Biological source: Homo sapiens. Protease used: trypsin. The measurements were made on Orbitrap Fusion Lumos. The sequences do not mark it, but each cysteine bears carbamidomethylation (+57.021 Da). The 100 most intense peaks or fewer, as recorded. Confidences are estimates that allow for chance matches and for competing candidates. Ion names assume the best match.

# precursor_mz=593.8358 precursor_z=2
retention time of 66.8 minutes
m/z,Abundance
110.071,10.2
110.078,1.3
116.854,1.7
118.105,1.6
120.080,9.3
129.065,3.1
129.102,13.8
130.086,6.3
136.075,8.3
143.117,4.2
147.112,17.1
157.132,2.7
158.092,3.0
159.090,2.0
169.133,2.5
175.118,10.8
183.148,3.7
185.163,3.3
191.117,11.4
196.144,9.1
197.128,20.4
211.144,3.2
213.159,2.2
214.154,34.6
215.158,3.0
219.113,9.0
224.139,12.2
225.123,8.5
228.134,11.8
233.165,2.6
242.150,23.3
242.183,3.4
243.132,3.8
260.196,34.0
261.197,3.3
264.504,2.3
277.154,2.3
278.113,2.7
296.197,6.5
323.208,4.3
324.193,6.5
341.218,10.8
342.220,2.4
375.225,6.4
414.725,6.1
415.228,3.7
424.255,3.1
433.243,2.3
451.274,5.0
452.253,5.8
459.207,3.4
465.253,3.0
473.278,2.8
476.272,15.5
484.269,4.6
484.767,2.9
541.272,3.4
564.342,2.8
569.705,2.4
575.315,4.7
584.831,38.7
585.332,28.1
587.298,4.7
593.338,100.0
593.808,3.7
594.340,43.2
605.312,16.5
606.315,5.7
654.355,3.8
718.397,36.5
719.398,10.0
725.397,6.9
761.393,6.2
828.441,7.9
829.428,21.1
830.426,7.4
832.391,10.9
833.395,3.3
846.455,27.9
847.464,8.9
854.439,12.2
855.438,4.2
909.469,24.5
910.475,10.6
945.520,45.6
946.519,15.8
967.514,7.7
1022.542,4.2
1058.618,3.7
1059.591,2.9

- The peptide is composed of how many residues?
  Its length is 10 residues.

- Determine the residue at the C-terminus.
  Lysine [K].

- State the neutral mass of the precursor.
  In daltons, 1185.657, from (m/z − 1.00728) × 2.

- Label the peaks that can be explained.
  147.112 y1+ +K
260.196 y2+ +L
375.225 y3+ +D
476.272 y4+ +T
605.312 y5+ +E
718.397 y6+ +L
846.455 y7+ +Q
945.520 y8+ +V
1058.618 y9+ +L
242.150 b2+ +QL
341.218 b3+ +V
129.102 y1-H2O+
130.086 y1-NH3+
587.298 y5-H2O+
828.441 y7-H2O+
829.428 y7-NH3+
414.725 y7-H2O++
224.139 b2-H2O+
225.123 b2-NH3+
323.208 b3-H2O+
324.193 b3-NH3+
452.253 b4-NH3+
909.469 b8-H2O+
1022.542 b9-H2O+
214.154 a2+
584.831 prec-H2O++
185.163 int. LV-CO
213.159 int. LV
228.134 int. VQ
243.132 int. LE
459.207 int. LETD
215.158 a2+ isotope
342.220 b3+ isotope
415.228 y7-H2O++ isotope
585.332 prec-H2O++ isotope
606.315 y5+ isotope
719.398 y6+ isotope
830.426 y7-NH3+ isotope
847.464 y7+ isotope
910.475 b8-H2O+ isotope
946.519 y8+ isotope

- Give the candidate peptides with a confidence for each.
  QLVQLETDLK (99%)

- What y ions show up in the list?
  y1, y2, y3, y4, y5, y6, y7, y8 and y9.

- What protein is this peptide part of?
  RUN and FYVE domain-containing protein 2 (RUFY2, Q8WXA3), residues 441 to 450.

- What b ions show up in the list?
  b2 and b3.